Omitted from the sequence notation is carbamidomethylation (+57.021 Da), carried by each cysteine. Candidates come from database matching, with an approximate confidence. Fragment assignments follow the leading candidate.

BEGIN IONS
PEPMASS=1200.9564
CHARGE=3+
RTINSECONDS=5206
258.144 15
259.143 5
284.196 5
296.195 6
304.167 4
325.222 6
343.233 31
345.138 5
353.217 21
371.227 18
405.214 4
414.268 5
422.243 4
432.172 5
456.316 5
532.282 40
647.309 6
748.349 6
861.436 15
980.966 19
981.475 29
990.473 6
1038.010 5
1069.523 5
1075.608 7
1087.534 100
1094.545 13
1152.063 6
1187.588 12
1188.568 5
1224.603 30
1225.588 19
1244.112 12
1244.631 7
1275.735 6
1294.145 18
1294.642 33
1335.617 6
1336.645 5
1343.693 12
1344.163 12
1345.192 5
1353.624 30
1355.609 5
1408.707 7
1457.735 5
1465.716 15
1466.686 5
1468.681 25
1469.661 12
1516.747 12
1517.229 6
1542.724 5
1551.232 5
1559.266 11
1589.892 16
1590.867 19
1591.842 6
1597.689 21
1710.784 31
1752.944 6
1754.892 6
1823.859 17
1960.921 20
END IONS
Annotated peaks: 258.144 [int LGS], 284.196 [b_3], 343.233 [a_4], 345.138 [int TNE], 353.217 [b_4-H2O], 371.227 [b_4], 432.172 [int STNE], 532.282 [y_4], 647.309 [y_5], 748.349 [y_6], 861.436 [y_7], 980.966 [y_16 2+], 981.475 [y_16 2+ isotope], 990.473 [y_8], 1069.523 [y_9-H2O], 1087.534 [y_9], 1224.603 [y_10], 1294.145 [y_22 2+], 1294.642 [y_22 2+ isotope], 1335.617 [y_11-H2O], 1343.693 [y_23 2+], 1353.624 [y_11], 1468.681 [y_12], 1559.266 [y_27 2+], 1597.689 [y_13], 1710.784 [y_14], 1823.859 [y_15], 1960.921 [y_16]
Sequence: ILGSLSTNEVTLADLIHLLEDEHPELTDQTQR
Confidence: confident
Precursor mass error: +4.3 ppm | Matched intensity: 67% | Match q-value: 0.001 | Residues the ladder does not order: I1-G3, S6-E9, T11-I16, Q29-R32

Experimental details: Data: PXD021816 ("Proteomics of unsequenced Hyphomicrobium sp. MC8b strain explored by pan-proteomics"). Species: Hyphomicrobium sp. MC8b. Sample conditions: strain: MC8b; material: cells; medium: mineral minimal medium; time: exponential phase; genome: PRJEB40967. enzyme=trypsin. Instrument: Q Exactive HF.